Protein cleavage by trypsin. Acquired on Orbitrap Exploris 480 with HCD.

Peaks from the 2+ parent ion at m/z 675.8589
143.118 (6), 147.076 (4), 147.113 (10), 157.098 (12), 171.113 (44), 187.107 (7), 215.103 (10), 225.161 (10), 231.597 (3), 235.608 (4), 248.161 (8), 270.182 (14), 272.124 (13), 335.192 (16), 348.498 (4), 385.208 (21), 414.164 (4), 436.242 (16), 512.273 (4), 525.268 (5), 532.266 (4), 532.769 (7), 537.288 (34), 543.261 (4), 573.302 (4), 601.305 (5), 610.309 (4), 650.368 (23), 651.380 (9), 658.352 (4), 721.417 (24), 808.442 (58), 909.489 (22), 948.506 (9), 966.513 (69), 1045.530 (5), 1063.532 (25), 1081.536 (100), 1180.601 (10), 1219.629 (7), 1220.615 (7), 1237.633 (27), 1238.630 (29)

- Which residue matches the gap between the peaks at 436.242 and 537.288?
  Observed difference: 101.046. Matching residue: threonine (T). Residue mass: 101.048.

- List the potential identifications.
  LGVDGTSALTTSTK (99%)

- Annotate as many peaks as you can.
  143.118 a2, 147.113 y1, 157.098 internal GV, 171.113 b2, 187.107 internal VD-CO, 215.103 internal VD, 248.161 y2, 270.182 b3, 272.124 internal GVD, 335.192 y3, 385.208 b4, 436.242 y4, 525.268 b6-H2O, 532.266 y11-H2O++, 537.288 y5, 610.309 y13-H2O++, 650.368 y6, 721.417 y7, 808.442 y8, 909.489 y9, 948.506 y10-H2O, 966.513 y10, 1063.532 y11-H2O, 1081.536 y11, 1180.601 y12, 1219.629 y13-H2O, 1220.615 y13-NH3, 1237.633 y13, 1238.630 y13 13C

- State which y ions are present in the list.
  y1, y2, y3, y4, y5, y6, y7, y8, y9, y10, y11, y12 and y13.

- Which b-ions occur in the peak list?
  b2, b3 and b4.